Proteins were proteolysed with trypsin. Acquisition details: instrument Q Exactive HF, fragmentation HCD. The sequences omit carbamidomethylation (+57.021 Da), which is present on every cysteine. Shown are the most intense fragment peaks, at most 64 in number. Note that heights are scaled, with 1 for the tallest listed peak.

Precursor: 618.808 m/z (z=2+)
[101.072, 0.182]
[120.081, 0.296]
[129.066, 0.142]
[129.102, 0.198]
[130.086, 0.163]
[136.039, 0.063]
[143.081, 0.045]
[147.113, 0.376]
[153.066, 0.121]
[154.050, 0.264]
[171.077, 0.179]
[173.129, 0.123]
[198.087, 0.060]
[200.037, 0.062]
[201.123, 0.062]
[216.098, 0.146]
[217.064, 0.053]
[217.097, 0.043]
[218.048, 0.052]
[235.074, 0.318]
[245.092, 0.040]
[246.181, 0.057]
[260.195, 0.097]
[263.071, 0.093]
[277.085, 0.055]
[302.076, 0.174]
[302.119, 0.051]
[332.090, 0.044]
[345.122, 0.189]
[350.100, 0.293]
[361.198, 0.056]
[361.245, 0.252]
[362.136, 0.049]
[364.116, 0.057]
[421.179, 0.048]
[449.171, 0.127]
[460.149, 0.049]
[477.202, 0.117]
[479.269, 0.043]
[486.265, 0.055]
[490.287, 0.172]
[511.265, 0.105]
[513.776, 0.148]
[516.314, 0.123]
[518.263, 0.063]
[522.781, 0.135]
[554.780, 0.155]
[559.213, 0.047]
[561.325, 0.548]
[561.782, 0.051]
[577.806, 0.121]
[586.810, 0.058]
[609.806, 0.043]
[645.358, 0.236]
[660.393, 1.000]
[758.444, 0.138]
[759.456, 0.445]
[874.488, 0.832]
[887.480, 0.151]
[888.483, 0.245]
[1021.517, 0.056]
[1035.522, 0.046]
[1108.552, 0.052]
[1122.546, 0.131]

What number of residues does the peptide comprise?
Residues: 12.

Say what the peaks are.
- y(1), 147.113
- y(2), 260.195
- y(3), 361.245
- y(4), 490.287
- y(5), 561.325
- y(6), 660.393
- y(7), 759.456
- y(8), 874.488
- y(9), 1021.517
- y(9)++, 511.265
- y(10), 1108.552
- y(10)++, 554.780
- b(2), 129.066
- b(3), 216.098
- y(1)-H2O, 129.102
- y(1)-NH3, 130.086
- y(9)-CH4SO++, 479.269
- y(10)-CH4SO++, 522.781
- b(3)-H2O, 198.087
- b(4)-H2O, 345.122
- b(5)-H2O, 460.149
- b(6)-H2O, 559.213
- a(2), 101.072
- precursor-CH4SO++, 586.810
- precursor-H2O++, 609.806
- internal SM(ox)-H2O, 217.064
- internal SM(ox), 235.074
- internal M(ox)D, 263.071
- internal SM(ox)D-H2O, 332.090
- internal SM(ox)D, 350.100
- internal M(ox)DV, 362.136
- internal SM(ox)DV, 449.171

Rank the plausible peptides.
GASM(ox)DVVAETIK (secure, 99%)
Looks chimeric with: ISM(ox)EIEGNVVK (2+), giving b(2) 201.123, y(2) 246.181, b(4) 477.202, y(5) 516.314, y(6) 645.358, y(7) 758.444, y(8) 887.480